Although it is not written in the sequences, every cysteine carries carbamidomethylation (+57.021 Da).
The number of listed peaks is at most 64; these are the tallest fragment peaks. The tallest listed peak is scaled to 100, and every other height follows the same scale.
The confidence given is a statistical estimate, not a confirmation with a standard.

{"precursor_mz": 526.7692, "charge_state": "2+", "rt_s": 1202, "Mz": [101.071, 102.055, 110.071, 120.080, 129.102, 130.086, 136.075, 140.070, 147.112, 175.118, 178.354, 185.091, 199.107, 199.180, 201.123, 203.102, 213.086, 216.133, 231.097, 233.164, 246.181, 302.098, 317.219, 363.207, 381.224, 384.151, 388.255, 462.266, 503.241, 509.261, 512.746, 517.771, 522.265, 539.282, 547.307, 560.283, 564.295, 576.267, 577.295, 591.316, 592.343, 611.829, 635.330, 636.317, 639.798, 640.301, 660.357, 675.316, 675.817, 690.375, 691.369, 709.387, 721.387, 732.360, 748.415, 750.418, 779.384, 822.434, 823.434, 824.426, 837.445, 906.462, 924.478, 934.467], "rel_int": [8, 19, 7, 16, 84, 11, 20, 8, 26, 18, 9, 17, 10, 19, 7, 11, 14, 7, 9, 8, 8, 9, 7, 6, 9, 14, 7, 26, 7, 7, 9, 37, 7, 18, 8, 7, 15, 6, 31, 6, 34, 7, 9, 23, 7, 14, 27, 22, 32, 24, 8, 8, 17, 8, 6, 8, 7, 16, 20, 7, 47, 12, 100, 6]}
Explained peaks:
147.112 y1
246.181 y2
317.219 y3
388.255 y4
592.343 y6
721.387 y7
822.434 y8
231.097 b2
129.102 y1-H2O
130.086 y1-NH3
906.462 y9-NH3
213.086 b2-H2O
102.055 a1
203.102 a2
120.080 imm. F
Assignment: ETTEGFAAVK, near certain, 99%
Elemental formula: C46H73N11O17
Organism: Arabidopsis thaliana

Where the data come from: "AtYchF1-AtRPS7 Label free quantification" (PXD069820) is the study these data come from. Source organism: Arabidopsis thaliana. Sample conditions: material: whole seedlings; time: 11 days old. The proteins were cleaved with trypsin. Instrument used: Orbitrap Fusion Lumos. Fragmentation used: HCD.